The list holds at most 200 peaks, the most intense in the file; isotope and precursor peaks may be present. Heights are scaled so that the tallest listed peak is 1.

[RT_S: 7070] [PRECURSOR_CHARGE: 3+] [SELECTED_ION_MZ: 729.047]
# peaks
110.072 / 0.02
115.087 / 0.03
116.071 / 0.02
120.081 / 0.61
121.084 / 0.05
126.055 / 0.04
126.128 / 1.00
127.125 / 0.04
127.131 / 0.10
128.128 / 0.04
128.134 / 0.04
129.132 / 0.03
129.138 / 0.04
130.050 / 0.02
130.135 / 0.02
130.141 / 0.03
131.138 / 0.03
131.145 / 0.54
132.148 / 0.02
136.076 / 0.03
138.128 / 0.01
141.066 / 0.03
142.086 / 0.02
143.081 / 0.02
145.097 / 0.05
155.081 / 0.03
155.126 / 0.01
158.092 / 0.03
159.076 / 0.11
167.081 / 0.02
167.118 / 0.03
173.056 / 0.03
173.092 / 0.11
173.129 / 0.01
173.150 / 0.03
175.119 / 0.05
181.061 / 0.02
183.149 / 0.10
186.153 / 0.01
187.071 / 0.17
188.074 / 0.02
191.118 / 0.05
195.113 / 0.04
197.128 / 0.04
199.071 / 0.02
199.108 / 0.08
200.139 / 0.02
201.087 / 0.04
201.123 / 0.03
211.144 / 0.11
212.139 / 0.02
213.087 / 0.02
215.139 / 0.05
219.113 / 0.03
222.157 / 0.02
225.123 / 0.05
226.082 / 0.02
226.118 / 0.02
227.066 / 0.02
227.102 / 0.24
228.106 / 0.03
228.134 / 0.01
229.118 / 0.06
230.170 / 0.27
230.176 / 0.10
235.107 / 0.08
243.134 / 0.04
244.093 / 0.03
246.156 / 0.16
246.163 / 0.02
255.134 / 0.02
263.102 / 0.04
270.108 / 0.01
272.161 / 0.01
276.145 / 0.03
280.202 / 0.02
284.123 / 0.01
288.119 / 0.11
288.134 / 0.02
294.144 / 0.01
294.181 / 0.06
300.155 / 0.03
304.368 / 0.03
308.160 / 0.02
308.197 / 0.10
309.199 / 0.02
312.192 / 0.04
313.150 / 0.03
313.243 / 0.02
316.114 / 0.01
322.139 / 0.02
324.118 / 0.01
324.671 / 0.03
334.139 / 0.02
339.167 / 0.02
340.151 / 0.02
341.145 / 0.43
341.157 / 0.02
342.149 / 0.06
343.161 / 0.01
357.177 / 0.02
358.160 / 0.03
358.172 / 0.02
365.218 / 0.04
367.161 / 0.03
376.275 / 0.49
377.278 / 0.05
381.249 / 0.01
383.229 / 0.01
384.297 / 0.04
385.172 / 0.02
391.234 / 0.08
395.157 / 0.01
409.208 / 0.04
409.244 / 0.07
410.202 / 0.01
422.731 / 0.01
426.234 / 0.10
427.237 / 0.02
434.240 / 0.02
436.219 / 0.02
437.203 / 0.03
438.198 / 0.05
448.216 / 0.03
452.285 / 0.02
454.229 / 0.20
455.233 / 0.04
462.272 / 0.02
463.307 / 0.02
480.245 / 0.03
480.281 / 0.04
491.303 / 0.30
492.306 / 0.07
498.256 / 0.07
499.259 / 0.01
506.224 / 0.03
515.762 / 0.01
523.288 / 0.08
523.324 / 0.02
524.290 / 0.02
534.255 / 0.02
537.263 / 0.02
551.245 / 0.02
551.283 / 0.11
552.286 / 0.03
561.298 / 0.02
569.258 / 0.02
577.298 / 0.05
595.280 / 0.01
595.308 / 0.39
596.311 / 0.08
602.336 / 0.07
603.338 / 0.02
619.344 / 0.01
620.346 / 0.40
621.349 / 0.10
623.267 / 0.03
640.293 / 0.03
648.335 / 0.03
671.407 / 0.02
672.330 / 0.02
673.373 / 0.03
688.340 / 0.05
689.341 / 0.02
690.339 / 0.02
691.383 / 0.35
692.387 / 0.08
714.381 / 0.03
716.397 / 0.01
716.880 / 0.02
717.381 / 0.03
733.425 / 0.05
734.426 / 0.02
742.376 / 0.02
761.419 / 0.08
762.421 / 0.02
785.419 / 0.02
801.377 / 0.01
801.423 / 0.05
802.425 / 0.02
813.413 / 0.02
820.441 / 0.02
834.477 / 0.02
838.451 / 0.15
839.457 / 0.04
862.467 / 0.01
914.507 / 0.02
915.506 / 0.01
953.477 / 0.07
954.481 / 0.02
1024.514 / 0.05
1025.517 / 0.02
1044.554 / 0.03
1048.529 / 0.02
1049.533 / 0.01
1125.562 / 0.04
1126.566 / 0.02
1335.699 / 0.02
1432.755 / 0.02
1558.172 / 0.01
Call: DAIPENLPPLTADFAEDK(tmt)
Match probability: 99%
Other contenders: nothing close
Formula: C95[13C]4H154N21[15N]O33; Monoisotopic mass: 2184.1153 Da; Matched intensity: 66%; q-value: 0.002; Observed mass: 2184.119 Da; Order taken from the database: D1-A2, P4-N6, P9-L10
Ion assignments: imm(F) (120.081); imm(F) 13C (121.084); reporter (126.128); reporter (127.125); reporter (127.131); reporter (128.128); reporter (128.134); reporter (129.132); reporter (129.138); reporter (130.135); reporter (130.141); reporter (131.138); reporter (131.145); reporter 13C (132.148); a2 (159.076); b2 (187.071); b2 13C (188.074); whole tag (230.170); y2^2 (246.156); internal TAD-18 (270.108); a3 (272.161); internal TAD (288.119); internal PLT-18 (294.181); b3 (300.155); internal LPP (308.197); internal LPP 13C (309.199); internal PLT (312.192); internal AED (316.114); internal ADF (334.139); internal ENL-18 (339.167); internal PEN (341.145); internal PEN 13C (342.149); internal ENL (357.177); y1 (376.275); y1 13C (377.278); internal PLTA (383.229); internal PPLT (409.244); internal IPEN (454.229); internal IPEN 13C (455.233); internal PPLTA (480.281); y2 (491.303); y2 13C (492.306); internal PLTAD (498.256); internal PLTAD 13C (499.259); internal PENLP (551.283); internal PENLP 13C (552.286); internal PPLTAD (595.308); internal PPLTAD 13C (596.311); y3-18 (602.336); y3-18 13C (603.338); y3 (620.346); y3 13C (621.349); b6-17 (623.267); b6 (640.293); internal PENLPP (648.335); y4-18 (673.373); y4 (691.383); y4 13C (692.387); y11^2 (716.880); y11^2 13C (717.381); y5-18 (820.441); y5 (838.451); y5 13C (839.457); y6 (953.477); y6 13C (954.481); y7 (1024.514); y7 13C (1025.517); y8 (1125.562); y8 13C (1126.566); y10 (1335.699); y11 (1432.755)

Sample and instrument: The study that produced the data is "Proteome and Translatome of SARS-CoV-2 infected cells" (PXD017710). This one is from Homo sapiens. Conditions of this sample: run type: fraction series; material: cells; fraction: 1. Peptides were produced with trypsin as the protease. Fragmentation was carried out by HCD, with Q Exactive HF as the instrument.